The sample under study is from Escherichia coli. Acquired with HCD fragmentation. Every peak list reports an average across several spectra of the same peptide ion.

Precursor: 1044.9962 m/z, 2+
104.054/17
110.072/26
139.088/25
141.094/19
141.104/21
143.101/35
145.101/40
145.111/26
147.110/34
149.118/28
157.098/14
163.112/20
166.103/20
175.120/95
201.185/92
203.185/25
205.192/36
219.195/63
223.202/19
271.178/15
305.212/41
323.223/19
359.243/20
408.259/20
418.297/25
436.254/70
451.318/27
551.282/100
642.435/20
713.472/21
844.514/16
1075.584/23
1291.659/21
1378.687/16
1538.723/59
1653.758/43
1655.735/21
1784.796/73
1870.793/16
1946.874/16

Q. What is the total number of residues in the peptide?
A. The peptide has 16 residues.

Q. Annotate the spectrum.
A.
ion	m/z
y1 +R	175.120
y3 +AL	359.243
y6 +GLL	642.435
y7 +A	713.472
y8 +M	844.514
y10 +C(cam)A	1075.584
y12 +SE	1291.659
y13 +S	1378.687
y14 +C(cam)	1538.723
y15 +D	1653.758
b1 +(itraq8)-M	436.254
b2 +D	551.282
y2-NH3	271.178
a1	408.259
imm(M)	104.054
intact tag	305.212

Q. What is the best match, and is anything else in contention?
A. (itraq8)-MDC(cam)SSEC(cam)AMAGLLALR
P(correct): 99%

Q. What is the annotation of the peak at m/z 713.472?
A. mz=713.472; ion=y7; description=the last 7 residues (AGLLALR), charge 1+

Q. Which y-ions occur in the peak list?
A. y1, y3, y6, y7, y8, y10, y12, y13, y14 and y15.

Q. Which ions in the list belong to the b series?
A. b1 and b2.